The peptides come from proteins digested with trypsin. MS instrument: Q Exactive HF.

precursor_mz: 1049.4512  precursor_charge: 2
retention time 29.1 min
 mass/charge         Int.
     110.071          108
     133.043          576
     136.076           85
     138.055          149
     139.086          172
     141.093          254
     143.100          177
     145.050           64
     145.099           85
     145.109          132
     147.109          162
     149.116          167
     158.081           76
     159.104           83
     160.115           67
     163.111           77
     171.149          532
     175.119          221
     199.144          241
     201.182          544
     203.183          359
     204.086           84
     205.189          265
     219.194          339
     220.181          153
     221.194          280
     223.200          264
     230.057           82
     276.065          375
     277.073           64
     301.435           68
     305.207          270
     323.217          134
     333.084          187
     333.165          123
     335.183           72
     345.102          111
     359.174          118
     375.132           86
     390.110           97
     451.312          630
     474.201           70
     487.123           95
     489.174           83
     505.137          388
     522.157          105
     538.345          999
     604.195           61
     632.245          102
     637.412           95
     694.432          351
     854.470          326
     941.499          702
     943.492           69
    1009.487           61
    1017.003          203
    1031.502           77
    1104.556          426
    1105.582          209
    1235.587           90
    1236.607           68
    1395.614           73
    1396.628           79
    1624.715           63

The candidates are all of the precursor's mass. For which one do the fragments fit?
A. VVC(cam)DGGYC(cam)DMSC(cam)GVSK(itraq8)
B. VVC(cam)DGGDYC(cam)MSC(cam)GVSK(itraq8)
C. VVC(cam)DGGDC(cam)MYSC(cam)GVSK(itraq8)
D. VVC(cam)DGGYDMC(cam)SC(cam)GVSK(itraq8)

C

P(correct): 0.99
Matched peaks: 133.043: C(cam) immonium | 136.076: Y immonium | 171.149: a2 | 199.144: b2 | 333.084: int(C(cam)DG) | 345.102: int(DGGD) | 359.174: b3 | 375.132: int(VC(cam)D) | 451.312: y1 | 474.201: b4 | 538.345: y2 | 637.412: y3 | 694.432: y4 | 854.470: y5 | 941.499: y6 | 1104.556: y7 | 1235.587: y8 | 1395.614: y9 | 1396.628: y9 isotope | 1624.715: y12